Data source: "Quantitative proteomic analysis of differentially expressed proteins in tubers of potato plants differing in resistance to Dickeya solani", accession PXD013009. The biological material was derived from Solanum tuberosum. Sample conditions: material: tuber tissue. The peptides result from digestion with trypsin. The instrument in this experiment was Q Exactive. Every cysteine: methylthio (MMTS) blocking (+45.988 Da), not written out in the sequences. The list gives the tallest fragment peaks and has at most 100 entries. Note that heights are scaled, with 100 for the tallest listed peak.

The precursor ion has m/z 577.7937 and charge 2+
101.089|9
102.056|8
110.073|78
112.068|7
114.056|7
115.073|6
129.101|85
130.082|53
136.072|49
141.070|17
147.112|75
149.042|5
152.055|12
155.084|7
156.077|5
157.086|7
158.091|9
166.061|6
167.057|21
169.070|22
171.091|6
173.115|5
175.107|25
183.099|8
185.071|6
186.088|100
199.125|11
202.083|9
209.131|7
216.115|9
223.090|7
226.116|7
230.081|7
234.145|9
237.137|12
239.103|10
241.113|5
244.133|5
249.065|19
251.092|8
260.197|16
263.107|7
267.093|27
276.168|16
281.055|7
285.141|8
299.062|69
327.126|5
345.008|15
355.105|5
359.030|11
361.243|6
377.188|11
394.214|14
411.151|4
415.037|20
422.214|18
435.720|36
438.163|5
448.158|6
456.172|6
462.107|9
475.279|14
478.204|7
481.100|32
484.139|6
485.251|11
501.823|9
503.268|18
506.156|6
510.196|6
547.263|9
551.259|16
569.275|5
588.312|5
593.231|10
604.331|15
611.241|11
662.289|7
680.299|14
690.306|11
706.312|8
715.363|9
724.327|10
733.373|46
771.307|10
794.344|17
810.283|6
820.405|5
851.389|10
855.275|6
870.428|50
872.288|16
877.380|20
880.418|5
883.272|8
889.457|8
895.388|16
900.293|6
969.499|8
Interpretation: ANVHEENTLK, probability 99%
Modified residues: none
Elemental formula: C48H79N15O18
Precursor error: +0.1 ppm
Backbone bonds with an ion: 8 of 9
Observed mass: 1153.573 Da
Order not fixed by the main ion series: A1-N2
Peak identities: imm. E (102.056), imm. H (110.073), y1-H2O (129.101), y1 (147.112), a2 (158.091), b2 (186.088), y2 (260.197), y3 (361.243), b4 (422.214), y7^2 (435.720), y4 (475.279), y8^2 (485.251), int(HEEN) (510.196), b5 (551.259), p-NH3^2 (569.275), y5 (604.331), b6-H2O (662.289), b6 (680.299), y6-H2O (715.363), y6 (733.373), b7 (794.344), y7 (870.428), b8-H2O (877.380), b8 (895.388), y8 (969.499)